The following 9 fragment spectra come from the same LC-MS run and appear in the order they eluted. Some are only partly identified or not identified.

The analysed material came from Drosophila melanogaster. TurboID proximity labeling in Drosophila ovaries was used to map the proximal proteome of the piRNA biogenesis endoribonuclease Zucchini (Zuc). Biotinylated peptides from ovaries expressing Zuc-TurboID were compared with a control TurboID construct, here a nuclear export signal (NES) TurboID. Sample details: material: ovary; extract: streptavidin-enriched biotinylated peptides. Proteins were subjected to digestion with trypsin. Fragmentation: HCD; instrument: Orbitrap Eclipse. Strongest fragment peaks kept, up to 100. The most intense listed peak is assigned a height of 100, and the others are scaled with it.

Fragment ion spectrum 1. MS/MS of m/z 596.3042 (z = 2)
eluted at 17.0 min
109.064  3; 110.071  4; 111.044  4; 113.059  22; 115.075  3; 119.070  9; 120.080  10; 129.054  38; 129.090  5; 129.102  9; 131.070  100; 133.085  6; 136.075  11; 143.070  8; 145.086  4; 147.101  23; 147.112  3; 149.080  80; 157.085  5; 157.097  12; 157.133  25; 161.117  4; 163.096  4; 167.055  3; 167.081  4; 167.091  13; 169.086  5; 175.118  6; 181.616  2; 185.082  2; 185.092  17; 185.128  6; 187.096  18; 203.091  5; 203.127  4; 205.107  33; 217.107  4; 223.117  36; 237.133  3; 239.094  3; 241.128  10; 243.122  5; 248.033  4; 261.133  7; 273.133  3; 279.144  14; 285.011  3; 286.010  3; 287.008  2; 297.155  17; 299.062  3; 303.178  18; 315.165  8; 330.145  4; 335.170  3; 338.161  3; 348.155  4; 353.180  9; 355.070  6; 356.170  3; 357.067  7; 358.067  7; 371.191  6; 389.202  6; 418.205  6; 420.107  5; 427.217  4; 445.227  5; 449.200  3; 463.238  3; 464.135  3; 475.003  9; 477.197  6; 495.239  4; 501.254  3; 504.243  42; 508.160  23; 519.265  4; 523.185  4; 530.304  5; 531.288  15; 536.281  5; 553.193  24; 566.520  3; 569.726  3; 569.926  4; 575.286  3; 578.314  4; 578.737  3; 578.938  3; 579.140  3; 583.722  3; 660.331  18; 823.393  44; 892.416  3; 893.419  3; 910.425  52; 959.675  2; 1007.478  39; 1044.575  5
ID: AIPSYELDGAR
Estimated confidence: 0.99
Precursor mass error: +0.6 ppm | Bonds covered: 8 of 10 | Species: Drosophila melanogaster
Peaks accounted for: 136.075 [immonium Y], 157.133 [a2], 175.118 [y1], 185.128 [b2], 303.178 [y3], 330.145 [int PSY-18], 348.155 [int PSY], 418.205 [y4], 477.197 [int PSYE], 495.239 [y9-18^2+], 504.243 [y9^2+], 531.288 [y5], 660.331 [y6], 823.393 [y7], 892.416 [y8-18], 893.419 [y8-18 isotope], 910.425 [y8], 1007.478 [y9]

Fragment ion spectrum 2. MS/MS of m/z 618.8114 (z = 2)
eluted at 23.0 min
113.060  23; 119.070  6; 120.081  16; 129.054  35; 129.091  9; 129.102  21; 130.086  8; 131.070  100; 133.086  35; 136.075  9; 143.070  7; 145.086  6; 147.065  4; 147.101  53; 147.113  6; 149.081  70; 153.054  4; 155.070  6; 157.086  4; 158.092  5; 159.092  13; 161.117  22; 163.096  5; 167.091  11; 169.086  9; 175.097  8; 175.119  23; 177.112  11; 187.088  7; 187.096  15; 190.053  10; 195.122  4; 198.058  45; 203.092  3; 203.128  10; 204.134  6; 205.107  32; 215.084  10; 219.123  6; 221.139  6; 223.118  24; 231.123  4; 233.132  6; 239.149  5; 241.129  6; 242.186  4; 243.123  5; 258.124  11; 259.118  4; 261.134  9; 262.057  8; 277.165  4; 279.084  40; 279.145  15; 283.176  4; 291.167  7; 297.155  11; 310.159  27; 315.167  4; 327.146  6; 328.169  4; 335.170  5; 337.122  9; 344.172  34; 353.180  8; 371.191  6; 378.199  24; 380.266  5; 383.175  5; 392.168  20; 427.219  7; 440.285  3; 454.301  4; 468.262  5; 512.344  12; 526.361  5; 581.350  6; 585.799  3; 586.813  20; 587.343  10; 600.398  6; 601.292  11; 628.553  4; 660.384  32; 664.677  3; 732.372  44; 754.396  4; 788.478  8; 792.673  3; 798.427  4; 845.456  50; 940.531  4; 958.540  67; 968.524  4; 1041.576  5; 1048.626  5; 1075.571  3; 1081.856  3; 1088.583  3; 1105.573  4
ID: MM[Oxidation]ILK[Biotin]SSGK
Estimated confidence: 0.85
Could also be: anything else 0.15
Precursor mass error: +0.5 ppm | Bonds covered: 8 of 8
Peaks accounted for: 129.102 [y1-18], 130.086 [y1-17], 147.113 [y1], 204.134 [y2], 215.084 [b2-64], 279.084 [b2], 291.167 [y3], 328.169 [b3-64], 378.199 [y4], 392.168 [b3], 581.350 [int ILK[Biotin]], 586.813 [prec-64^2+], 732.372 [y5], 845.456 [y6], 940.531 [y7-18], 958.540 [y7], 1041.576 [y8-64], 1105.573 [y8]

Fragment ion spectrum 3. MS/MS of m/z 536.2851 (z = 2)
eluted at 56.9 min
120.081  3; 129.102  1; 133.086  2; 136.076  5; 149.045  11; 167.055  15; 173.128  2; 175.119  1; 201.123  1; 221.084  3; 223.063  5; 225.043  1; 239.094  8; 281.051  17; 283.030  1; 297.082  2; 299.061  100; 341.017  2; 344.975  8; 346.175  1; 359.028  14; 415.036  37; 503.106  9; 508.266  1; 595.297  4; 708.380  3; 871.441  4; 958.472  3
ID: LSYLSWFR
Estimated confidence: 0.90
Precursor mass error: +0.7 ppm | Bonds covered: 6 of 7
Peaks accounted for: 120.081 [immonium F], 136.076 [immonium Y], 173.128 [a2], 175.119 [y1], 201.123 [b2], 346.175 [b3-18], 508.266 [y3], 595.297 [y4], 708.380 [y5], 871.441 [y6], 958.472 [y7]

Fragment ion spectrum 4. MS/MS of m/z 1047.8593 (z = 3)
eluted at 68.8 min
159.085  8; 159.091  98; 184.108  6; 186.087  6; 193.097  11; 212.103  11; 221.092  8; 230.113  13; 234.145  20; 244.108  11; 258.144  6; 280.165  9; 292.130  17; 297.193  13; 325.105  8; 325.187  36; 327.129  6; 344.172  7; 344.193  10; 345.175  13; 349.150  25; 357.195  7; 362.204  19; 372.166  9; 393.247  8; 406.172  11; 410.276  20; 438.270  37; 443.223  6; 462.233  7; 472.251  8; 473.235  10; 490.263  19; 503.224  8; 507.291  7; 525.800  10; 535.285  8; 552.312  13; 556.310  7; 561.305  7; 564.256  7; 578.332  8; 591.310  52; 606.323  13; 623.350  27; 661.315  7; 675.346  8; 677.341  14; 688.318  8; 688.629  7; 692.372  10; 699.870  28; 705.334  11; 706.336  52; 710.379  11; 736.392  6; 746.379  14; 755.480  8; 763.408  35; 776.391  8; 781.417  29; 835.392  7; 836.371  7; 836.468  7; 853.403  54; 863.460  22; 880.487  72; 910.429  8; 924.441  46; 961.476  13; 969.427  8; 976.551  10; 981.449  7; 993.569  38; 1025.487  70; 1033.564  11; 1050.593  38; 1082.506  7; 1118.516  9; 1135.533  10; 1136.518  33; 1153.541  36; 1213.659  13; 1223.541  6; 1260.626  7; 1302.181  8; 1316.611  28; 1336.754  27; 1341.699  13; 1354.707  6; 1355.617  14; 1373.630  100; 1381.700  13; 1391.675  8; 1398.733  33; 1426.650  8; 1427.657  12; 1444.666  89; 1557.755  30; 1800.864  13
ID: [Carbamidomethyl]-GPLINASAVLGYQGWLAGYQTAFDTQQSK
Estimated confidence: 0.25
Could also be: anything else 0.75
Peaks accounted for: 159.091 [immonium W], 184.108 [a2], 186.087 [int NA], 193.097 [int GY-28], 212.103 [b2], 221.092 [int GY], 230.113 [int QT], 234.145 [y2], 244.108 [int GW], 258.144 [int SAV], 292.130 [int YQ], 297.193 [a3], 325.187 [b3], 344.193 [y3-18], 345.175 [y3-17], 349.150 [int GYQ], 357.195 [int GWL], 362.204 [y3], 372.166 [int QGW], 406.172 [int GYQG], 410.276 [a4], 438.270 [b4], 462.233 [int LGYQ], 472.251 [y4-18], 473.235 [y4-17], 490.263 [y4], 535.285 [b5-17], 552.312 [b5], 591.310 [y5], 606.323 [b6-17], 623.350 [b6], 688.318 [y6-18], 692.372 [b7-18], 706.336 [y6], 710.379 [b7], 763.408 [b8-18], 781.417 [b8], 835.392 [y7-18], 836.371 [y7-17], 853.403 [y7], 863.460 [b9-17], 880.487 [b9], 924.441 [y8], 976.551 [b10-17], 993.569 [b10], 1025.487 [y9], 1033.564 [b11-17], 1050.593 [b11], 1135.533 [y10-18], 1136.518 [y10-17], 1153.541 [y10], 1213.659 [b12], 1316.611 [y11], 1355.617 [y12-18], 1373.630 [y12], 1381.700 [b14-17], 1398.733 [b14], 1426.650 [y13-18], 1427.657 [y13-18 isotope], 1444.666 [y13], 1557.755 [y14], 1800.864 [y16]

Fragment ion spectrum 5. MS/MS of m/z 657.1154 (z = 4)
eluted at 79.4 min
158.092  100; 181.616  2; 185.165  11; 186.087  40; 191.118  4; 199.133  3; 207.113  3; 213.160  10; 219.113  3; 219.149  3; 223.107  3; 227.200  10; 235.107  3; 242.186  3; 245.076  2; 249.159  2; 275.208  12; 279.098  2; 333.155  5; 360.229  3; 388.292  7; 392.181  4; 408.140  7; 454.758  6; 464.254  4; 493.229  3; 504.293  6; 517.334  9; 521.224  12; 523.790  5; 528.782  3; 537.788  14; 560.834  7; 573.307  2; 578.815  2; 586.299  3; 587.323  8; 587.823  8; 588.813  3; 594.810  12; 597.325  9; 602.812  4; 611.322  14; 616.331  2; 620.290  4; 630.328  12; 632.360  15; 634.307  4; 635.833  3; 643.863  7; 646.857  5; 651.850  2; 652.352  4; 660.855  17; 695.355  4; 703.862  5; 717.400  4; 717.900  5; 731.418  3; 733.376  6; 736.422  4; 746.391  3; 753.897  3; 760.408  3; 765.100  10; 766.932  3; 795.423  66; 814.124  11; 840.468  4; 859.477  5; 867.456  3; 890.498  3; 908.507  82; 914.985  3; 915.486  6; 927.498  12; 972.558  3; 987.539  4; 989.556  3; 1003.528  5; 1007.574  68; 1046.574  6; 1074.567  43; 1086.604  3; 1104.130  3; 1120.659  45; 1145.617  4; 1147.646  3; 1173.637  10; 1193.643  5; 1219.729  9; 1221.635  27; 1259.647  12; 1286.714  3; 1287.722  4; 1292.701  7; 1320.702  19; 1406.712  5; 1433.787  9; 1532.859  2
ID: [Carbamidomethyl]-GAFSNILRGTGGAFVLVLYDEIKK
Estimated confidence: 0.65
Could also be: anything else 0.35
Peaks accounted for: 158.092 [a2], 185.165 [int VL-28], 186.087 [b2], 191.118 [int AF-28], 207.113 [int FS-28], 213.160 [int VL], 219.113 [int AF], 235.107 [int FS], 242.186 [int IK], 245.076 [int DE], 275.208 [y2], 279.098 [int YD], 333.155 [b3], 360.229 [int FVL], 388.292 [y3], 392.181 [int LYD], 408.140 [int YDE], 454.758 [y7^2+], 504.293 [y8^2+], 517.334 [y4], 521.224 [int LYDE], 528.782 [b10-18^2+], 537.788 [b10^2+], 560.834 [y9^2+], 586.299 [b12-17^2+], 594.810 [b12^2+], 630.328 [b13^2+], 632.360 [y5], 695.355 [b14-17^2+], 703.862 [b14^2+], 765.100 [y21^3+], 795.423 [y6], 814.124 [y22^3+], 859.477 [b17^2+], 890.498 [y7-18], 908.507 [y7], 1007.574 [y8], 1046.574 [a10], 1074.567 [b10], 1120.659 [y9], 1219.729 [y10], 1259.647 [b13], 1406.712 [b14]

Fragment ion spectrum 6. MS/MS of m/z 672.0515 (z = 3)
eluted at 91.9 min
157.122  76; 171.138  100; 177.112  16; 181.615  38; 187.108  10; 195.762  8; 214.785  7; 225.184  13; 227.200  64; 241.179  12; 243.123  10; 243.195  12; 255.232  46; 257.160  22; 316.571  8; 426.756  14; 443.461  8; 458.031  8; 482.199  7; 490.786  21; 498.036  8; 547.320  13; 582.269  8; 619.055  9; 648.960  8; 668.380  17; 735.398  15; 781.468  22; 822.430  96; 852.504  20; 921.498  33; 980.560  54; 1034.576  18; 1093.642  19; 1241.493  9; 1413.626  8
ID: [Carbamidomethyl]-NLNRLIAQIVSSTTASLR
Estimated confidence: 0.30
Could also be: anything else 0.70
Peaks accounted for: 187.108 [int VS], 257.160 [a2], 426.756 [b7^2+], 490.786 [b8^2+], 547.320 [y5], 668.380 [b5], 735.398 [y7], 781.468 [b6], 822.430 [y8], 852.504 [b7], 921.498 [y9], 980.560 [b8], 1034.576 [y10], 1093.642 [b9]

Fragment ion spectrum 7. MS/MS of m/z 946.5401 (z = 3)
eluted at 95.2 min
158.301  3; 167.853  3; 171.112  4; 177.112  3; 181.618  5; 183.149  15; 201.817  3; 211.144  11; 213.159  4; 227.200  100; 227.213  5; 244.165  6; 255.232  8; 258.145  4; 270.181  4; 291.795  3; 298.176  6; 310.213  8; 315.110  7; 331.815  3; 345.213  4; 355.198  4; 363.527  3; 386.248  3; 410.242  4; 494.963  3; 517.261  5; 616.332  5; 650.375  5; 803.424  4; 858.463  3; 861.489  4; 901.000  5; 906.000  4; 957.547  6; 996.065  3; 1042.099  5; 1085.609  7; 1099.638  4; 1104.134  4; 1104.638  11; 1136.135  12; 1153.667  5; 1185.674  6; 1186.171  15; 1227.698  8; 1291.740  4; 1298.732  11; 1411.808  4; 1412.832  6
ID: GISPIVTSGLIM[Oxidation]QLLAGAKIIEVGDTPK
Estimated confidence: 0.99
Precursor mass error: +0.0 ppm | Bonds covered: 15 of 27
Peaks accounted for: 171.112 [b2], 244.165 [y2], 258.145 [b3], 298.176 [int ISP], 310.213 [int PIV], 345.213 [y3], 355.198 [b4], 517.261 [y5], 616.332 [y6], 858.463 [y8], 1042.099 [y20^2+], 1085.609 [y21^2+], 1099.638 [y10], 1104.134 [y22-64^2+], 1104.638 [y22-64^2+ isotope], 1136.135 [y22^2+], 1227.698 [y12], 1298.732 [y13], 1411.808 [y14]

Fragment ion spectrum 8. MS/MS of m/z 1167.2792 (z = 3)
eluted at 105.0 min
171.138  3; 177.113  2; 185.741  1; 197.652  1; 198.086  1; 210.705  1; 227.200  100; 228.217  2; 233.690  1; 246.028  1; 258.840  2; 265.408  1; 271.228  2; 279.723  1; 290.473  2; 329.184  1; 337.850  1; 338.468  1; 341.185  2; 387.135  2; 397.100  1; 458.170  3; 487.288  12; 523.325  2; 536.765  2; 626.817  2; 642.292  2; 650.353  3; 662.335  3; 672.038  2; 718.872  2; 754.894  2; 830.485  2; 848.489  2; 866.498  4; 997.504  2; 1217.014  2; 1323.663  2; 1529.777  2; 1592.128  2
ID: EPIQLATLPC[Carbamidomethyl]EAIAYLAINTFGLSM[Oxidation]IYPGSVK isolated at M+3
Estimated confidence: 0.55
Could also be: anything else 0.45
Peaks accounted for: 487.288 [y5], 650.353 [y6], 848.489 [b8-18], 866.498 [b8], 997.504 [y9], 1323.663 [b12], 1529.777 [y14]

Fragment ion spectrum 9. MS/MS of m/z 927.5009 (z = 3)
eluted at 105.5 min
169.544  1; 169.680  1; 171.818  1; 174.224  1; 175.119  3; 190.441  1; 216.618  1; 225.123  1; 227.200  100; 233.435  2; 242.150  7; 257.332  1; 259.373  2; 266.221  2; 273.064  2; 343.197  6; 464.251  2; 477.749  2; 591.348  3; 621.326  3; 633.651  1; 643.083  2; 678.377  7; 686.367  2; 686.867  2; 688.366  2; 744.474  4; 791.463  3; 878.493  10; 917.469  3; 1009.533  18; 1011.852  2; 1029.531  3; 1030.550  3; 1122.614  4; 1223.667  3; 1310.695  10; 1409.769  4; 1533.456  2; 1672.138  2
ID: IQTPTFTQINNLVSTIMSLSTTTLR
Estimated confidence: 0.99
Precursor mass error: +0.7 ppm | Bonds covered: 15 of 24 | Species: Drosophila melanogaster
Peaks accounted for: 175.119 [y1], 225.123 [b2-17], 242.150 [b2], 343.197 [b3], 591.348 [y5], 678.377 [y6], 688.366 [b6], 791.463 [y7], 878.493 [y8], 917.469 [b8], 1009.533 [y9], 1030.550 [b9], 1122.614 [y10], 1223.667 [y11], 1310.695 [y12], 1409.769 [y13]